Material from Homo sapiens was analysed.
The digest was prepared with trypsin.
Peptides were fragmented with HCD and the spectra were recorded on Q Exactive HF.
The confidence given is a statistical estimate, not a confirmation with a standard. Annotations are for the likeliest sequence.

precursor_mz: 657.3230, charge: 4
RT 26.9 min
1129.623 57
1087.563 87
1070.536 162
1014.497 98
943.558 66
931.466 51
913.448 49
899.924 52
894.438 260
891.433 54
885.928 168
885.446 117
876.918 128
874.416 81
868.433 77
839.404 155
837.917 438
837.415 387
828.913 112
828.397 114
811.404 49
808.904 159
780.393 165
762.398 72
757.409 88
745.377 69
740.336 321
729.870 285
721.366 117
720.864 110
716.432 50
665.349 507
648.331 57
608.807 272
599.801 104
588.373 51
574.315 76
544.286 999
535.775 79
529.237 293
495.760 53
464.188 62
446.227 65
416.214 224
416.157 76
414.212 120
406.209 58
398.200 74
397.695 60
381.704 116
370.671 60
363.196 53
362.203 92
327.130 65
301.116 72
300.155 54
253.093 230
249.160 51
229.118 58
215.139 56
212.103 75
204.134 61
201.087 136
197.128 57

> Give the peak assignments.
- 762.40: y6
- 381.70: y6++
- 446.23: y7++ +E
- 495.76: y8++ +V
- 1087.56: y9 +P
- 544.29: y9++
- 363.20: y9+++
- 608.81: y10++ +E
- 406.21: y10+++
- 665.35: y11++ +L
- 729.87: y12++ +E
- 780.39: y13++ +T
- 808.90: y14++ +G
- 837.42: y15++ +G
- 894.44: y16++ +N
- 414.21: b3 +LYH
- 529.24: b4 +D
- 740.34: b6 +PN
- 370.67: b6++
- 839.40: b7 +V
- 574.32: y4-NH3
- 745.38: y6-NH3
- 874.42: y7-NH3
- 1070.54: y9-NH3
- 535.78: y9-NH3++
- 599.80: y10-H2O++
- 720.86: y12-H2O++
- 885.93: y16-NH3++
- 249.16: a2
- 811.40: a7
- 197.13: internal PV
- 212.10: internal PN
- 229.12: internal VE
- 253.09: internal HD
- 301.12: internal EGN
- 327.13: internal DPN
- 416.16: internal YHD
- 464.19: internal HDPN
- 721.37: y12-H2O++ isotope
- 837.92: y15++ isotope

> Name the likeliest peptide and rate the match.
LYHDPNVNGGTELEPVEGNPYRR [0.99]

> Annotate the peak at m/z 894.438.
m/z 894.438 = y16++; the last 16 residues (NGGTELEPVEGNPYRR), charge 2+.

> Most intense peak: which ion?
m/z 544.286 is identified as y9++, representing the last 9 residues (PVEGNPYRR), charge 2+.

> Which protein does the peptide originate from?
Nuclear pore complex protein Nup107 (NUP107, P57740), residues 383 to 405.